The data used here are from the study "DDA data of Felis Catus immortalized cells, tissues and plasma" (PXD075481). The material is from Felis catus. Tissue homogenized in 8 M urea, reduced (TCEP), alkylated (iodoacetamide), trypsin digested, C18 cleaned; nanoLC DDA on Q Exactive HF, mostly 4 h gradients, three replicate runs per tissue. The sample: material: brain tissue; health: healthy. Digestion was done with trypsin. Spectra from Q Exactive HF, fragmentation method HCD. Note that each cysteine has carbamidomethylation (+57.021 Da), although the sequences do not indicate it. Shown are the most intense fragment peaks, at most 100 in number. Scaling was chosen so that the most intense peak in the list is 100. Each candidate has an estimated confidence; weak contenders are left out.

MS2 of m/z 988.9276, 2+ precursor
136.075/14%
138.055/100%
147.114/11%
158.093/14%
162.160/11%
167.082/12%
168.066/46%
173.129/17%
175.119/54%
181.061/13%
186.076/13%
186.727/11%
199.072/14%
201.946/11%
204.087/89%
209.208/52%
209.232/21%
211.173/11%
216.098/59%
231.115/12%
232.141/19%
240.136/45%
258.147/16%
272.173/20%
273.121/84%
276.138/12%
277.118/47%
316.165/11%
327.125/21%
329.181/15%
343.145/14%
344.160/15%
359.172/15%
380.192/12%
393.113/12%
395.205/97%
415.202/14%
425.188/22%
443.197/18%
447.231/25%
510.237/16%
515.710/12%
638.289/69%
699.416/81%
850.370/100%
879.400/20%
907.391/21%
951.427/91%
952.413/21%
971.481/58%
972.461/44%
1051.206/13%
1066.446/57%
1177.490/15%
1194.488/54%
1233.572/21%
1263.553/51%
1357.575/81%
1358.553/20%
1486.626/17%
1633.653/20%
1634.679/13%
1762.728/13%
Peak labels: 136.075 (Y immonium) | 158.093 (y1-NH3) | 175.119 (y1) | 199.072 (b2-NH3) | 216.098 (b2) | 232.141 (y2) | 273.121 (b3) | 277.118 (int FE) | 316.165 (a4) | 344.160 (b4) | 395.205 (y3) | 510.237 (y4) | 638.289 (y5) | 850.370 (y7) | 951.427 (y8) | 1066.446 (y9) | 1177.490 (y10-NH3) | 1357.575 (y11) | 1486.626 (y12)
Peptide: SQGAFEYQDTPDQDYGR (99%)
Matched intensity: 43% | Cleavages seen: 13 of 16 | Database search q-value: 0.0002 | Source protein: Zinc finger piccolo-type domain-containing protein (BSN, A0ABI7ZKT6) | Position in protein: 1218-1234 | Neutral mass: 1975.841 Da | Stretches of unproven order: S1-Q2, Y7-Q8, P11-D12